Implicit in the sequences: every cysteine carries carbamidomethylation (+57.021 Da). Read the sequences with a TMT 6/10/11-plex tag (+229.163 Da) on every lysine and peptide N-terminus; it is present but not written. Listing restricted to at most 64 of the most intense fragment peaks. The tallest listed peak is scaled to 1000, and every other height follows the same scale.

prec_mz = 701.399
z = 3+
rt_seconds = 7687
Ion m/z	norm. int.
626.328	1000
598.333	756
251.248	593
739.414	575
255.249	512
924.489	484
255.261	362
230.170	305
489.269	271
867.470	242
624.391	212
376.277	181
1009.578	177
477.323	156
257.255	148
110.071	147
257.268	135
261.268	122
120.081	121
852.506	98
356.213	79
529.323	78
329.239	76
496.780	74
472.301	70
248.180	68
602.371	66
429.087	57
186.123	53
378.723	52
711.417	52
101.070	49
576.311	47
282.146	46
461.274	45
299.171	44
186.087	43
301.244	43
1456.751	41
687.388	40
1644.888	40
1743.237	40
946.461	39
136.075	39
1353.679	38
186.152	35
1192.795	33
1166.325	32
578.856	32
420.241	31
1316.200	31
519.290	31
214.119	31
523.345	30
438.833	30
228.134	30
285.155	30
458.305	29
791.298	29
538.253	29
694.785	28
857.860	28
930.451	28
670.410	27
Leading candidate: VCHLQGINVIDFTK
How sure: secure
Theoretical neutral mass: 2101.1760 Da
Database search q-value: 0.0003
Protein: Myosin, heavy chain 11a, smooth muscle (A0A3Q2CT38)
Organism: Cyprinodon variegatus
Neutral mass: 2101.175 Da
Order not fixed by the main ion series: I10-D11
Identified fragments: 101.070 = immonium Q; 110.071 = immonium H; 120.081 = immonium F; 186.087 = int QG; 186.123 = int NV-CO; 214.119 = int NV; 228.134 = int IN; 230.170 = intact tag; 285.155 = int GIN; 299.171 = int LQG; 301.244 = a1; 329.239 = b1; 376.277 = y1; 461.274 = a2; 477.323 = y2; 489.269 = b2; 519.290 = b7^2; 576.311 = b8^2; 598.333 = a3; 624.391 = y3; 626.328 = b3; 711.417 = a4; 739.414 = b4; 852.506 = y5; 867.470 = b5; 924.489 = b6

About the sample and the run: The sample originates from Cyprinodon variegatus. Sample conditions: run type: fraction series; material: liver; sex: male; TMT mix: 5 ethinyl estradiol 100 ng/L pools and 5 solvent control (DMSO) pools; time: 7 days exposure. The proteins were cleaved with trypsin. Instrument: LTQ Orbitrap Elite.